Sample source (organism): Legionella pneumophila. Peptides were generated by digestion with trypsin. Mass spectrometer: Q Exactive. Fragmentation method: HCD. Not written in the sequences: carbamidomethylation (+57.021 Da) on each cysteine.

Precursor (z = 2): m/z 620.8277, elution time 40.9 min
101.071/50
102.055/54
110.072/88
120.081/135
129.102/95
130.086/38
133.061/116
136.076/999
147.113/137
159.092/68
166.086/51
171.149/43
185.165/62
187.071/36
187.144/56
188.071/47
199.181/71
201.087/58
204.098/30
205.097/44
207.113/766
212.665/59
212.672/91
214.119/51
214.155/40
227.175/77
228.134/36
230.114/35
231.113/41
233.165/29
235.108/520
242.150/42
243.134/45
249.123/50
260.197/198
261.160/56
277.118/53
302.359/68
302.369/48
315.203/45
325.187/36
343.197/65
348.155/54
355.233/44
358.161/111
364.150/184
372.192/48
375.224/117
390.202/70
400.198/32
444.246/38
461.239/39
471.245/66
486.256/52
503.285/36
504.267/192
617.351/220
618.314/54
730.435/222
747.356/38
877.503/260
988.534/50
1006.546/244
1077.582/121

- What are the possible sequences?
  YAEFLIQ[Deamidated]DIK
Conf.: very high
Competing matches: none

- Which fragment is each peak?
  147.113 → y1
260.197 → y2
375.224 → y3
504.267 → y4
617.351 → y5
730.435 → y6
877.503 → y7
1006.546 → y8
1077.582 → y9
235.108 → b2
364.150 → b3
129.102 → y1-H2O
130.086 → y1-NH3
486.256 → y4-H2O
988.534 → y8-H2O
207.113 → a2
199.181 → internal LI-CO
201.087 → internal AE
227.175 → internal LI
233.165 → internal FL-CO
243.134 → internal IQ[Deamidated]
249.123 → internal EF-CO
261.160 → internal FL
277.118 → internal EF
348.155 → internal AEF
358.161 → internal IQ[Deamidated]D
372.192 → internal EFL-H2O
390.202 → internal EFL
461.239 → internal AEFL
471.245 → internal LIQ[Deamidated]D
503.285 → internal EFLI
102.055 → immonium E
120.081 → immonium F
136.076 → immonium Y

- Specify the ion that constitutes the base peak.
  That peak, m/z 136.076, is immonium Y: the immonium ion of tyrosine.